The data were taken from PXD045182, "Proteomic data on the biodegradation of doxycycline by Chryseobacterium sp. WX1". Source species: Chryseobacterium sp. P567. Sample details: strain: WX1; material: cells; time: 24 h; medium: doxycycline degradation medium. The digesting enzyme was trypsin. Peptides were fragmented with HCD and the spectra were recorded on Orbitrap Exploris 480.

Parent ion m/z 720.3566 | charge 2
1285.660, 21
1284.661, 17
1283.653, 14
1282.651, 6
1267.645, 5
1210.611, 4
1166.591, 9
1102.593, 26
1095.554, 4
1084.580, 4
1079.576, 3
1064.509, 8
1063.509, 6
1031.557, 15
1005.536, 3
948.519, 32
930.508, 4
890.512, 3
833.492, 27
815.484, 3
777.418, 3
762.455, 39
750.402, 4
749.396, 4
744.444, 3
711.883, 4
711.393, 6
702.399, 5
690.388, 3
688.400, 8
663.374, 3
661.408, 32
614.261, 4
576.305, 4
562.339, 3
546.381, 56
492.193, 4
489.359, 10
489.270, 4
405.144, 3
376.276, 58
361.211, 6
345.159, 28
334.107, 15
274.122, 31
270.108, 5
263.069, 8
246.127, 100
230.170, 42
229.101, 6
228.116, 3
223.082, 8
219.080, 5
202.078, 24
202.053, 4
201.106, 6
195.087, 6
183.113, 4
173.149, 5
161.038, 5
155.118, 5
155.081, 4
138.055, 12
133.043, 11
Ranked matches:
* C[Carbamidomethyl]IAM[Oxidation]DATDGLK[TMT6plex], probability 99%
Modified residues: carbamidomethylation on C1, oxidation on M4 and a TMT 6/10/11-plex tag on K11
Formula: C56[13C]4H103N14[15N]O21S2
Precursor error: -0.9 ppm
Explained intensity: 70%
Backbone bonds with an ion: 9 of 10
Ions assigned:
1285.660, 21 "unassigned"
1284.661, 17 "unassigned"
1283.653, 14 "unassigned"
1282.651, 6 "unassigned"
1267.645, 5 "unassigned"
1210.611, 4 "unassigned"
1166.591, 9 "y9"
1102.593, 26 "y9-CH4SO"
1095.554, 4 "y8"
1084.580, 4 "unassigned"
1079.576, 3 "unassigned"
1064.509, 8 "unassigned"
1063.509, 6 "unassigned"
1031.557, 15 "y8-CH4SO"
1005.536, 3 "unassigned"
948.519, 32 "y7"
930.508, 4 "y7-H2O"
890.512, 3 "unassigned"
833.492, 27 "y6"
815.484, 3 "y6-H2O"
777.418, 3 "unassigned"
762.455, 39 "y5"
750.402, 4 "unassigned"
749.396, 4 "unassigned"
744.444, 3 "y5-H2O"
711.883, 4 "unassigned"
711.393, 6 "unassigned"
702.399, 5 "unassigned"
690.388, 3 "unassigned"
688.400, 8 "unassigned"
663.374, 3 "unassigned"
661.408, 32 "y4"
614.261, 4 "b6-CH4SO"
576.305, 4 "unassigned"
562.339, 3 "unassigned"
546.381, 56 "y3"
492.193, 4 "b4"
489.359, 10 "y2"
489.270, 4 "unassigned"
405.144, 3 "int(AM[Oxidation]DA)"
376.276, 58 "y1"
361.211, 6 "unassigned"
345.159, 28 "b3"
334.107, 15 "int(AM[Oxidation]D)"
274.122, 31 "b2"
270.108, 5 "unassigned"
263.069, 8 "int(M[Oxidation]D)"
246.127, 100 "a2"
230.170, 42 "tag ion"
229.101, 6 "unassigned"
228.116, 3 "unassigned"
223.082, 8 "unassigned"
219.080, 5 "int(AM[Oxidation])"
202.078, 24 "unassigned"
202.053, 4 "unassigned"
201.106, 6 "unassigned"
195.087, 6 "unassigned"
183.113, 4 "unassigned"
173.149, 5 "unassigned"
161.038, 5 "unassigned"
155.118, 5 "unassigned"
155.081, 4 "unassigned"
138.055, 12 "unassigned"
133.043, 11 "a1"